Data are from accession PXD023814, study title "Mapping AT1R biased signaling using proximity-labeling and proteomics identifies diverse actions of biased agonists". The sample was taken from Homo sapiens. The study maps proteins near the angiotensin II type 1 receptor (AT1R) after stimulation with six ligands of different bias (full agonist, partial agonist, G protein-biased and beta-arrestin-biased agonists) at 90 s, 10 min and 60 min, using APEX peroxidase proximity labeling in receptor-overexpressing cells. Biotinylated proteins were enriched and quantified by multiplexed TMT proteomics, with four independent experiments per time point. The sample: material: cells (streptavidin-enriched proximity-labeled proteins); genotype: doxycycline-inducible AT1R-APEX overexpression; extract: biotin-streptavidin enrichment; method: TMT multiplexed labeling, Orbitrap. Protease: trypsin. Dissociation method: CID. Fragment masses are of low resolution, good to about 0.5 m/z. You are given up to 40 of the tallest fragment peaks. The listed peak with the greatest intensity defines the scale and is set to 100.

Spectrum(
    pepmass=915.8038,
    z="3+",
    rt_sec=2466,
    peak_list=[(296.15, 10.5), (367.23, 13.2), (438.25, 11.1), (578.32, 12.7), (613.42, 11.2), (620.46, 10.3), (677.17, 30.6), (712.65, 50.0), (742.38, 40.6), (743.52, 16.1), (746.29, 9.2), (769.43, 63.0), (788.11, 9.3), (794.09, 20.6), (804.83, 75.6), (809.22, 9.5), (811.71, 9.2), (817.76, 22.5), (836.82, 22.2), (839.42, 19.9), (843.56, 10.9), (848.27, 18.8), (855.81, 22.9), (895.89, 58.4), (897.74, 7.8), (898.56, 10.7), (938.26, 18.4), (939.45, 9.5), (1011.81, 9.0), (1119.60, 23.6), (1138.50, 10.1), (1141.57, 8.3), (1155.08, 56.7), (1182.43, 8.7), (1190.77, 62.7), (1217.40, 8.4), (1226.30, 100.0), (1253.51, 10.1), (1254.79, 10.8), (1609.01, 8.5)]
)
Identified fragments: y3 +GGY at 296.15 | y4 +A at 367.23 | y5 +A at 438.25 | y9 at 809.22 | y10 +E at 938.26 | y12 +SI at 1138.50 | b5 at 613.42 | b6 +E at 742.38 | b7 +P at 839.42 | b11 at 1182.43 | b12^2 +G at 620.46 | b14^2 +LA at 712.65 | b16^2 +LA at 804.83 | b17^2 +S at 848.27 | b23^2 at 1155.08 | b18-18^2 at 895.89 | b13^2 or y8-17 at 677.17 | b6+i at 743.52 | y10+i at 939.45
Ranked matches: {"[TMT6plex]-GLAAAEPTANGGLALASIEDQGAAAGGY": "strong, 90%"}
Modifications: a TMT 6/10/11-plex tag on the N-terminus
Precursor mass error: +2.8 ppm
Explained intensity: 51%
Cleavage: one end was not made by the enzyme